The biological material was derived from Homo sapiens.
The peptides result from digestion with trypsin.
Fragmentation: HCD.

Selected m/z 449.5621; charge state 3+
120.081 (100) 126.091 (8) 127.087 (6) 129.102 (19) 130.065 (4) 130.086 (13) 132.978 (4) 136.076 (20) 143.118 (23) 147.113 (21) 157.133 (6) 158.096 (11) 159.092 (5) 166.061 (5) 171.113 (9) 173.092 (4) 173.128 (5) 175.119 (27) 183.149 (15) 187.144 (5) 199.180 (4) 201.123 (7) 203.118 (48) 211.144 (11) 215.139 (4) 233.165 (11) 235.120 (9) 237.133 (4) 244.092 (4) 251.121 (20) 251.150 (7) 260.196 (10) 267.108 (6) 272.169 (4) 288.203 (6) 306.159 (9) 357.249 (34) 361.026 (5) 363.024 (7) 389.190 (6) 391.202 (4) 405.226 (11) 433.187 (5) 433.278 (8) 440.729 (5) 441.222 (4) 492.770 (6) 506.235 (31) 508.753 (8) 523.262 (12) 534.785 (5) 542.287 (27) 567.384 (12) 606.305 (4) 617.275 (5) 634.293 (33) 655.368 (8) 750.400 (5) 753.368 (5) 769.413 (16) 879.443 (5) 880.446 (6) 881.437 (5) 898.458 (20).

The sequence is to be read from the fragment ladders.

The neutral mass calculated from the precursor m/z 449.5621 and charge 3+ is 1345.664 Da.

y-ion series, C-terminus onward, starting at 19.018 (water plus a proton):
y1 175.119: +156.101 = R
y2 306.159: +131.040 = M
y3 405.226: +99.067 = V
y4 542.287: +137.061 = H
y5 655.368: +113.081 = L/I
y6 769.413: +114.045 = N
y7 898.458: +129.045 = E
Gap between the last y ion and the whole peptide (MH+): 448.21 = an unresolved gap

Reading, N- to C-terminus: <448.21>ENLHVMR (unresolved stretches are given as masses). L is written for L/I.

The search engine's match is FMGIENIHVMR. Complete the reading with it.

448.21 = FMGI (calculated 448.214)
Calculated mass 1345.663 Da; observed 1345.664 Da.

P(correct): 0.99
Labelled peaks:
- F immonium, 120.08
- internal GI-CO, 143.12
- internal GI, 171.11
- y1, 175.12
- y3++, 203.12
- internal HV, 237.13
- internal EN, 244.09
- a2, 251.12
- internal IH, 251.15
- y2, 306.16
- y3, 405.23
- y7-H2O++, 440.73
- y7-NH3++, 441.22
- y9++, 534.79
- y4, 542.29
- y5, 655.37
- y6, 769.41
- y7-H2O, 880.45
- y7-NH3, 881.44
- y7, 898.46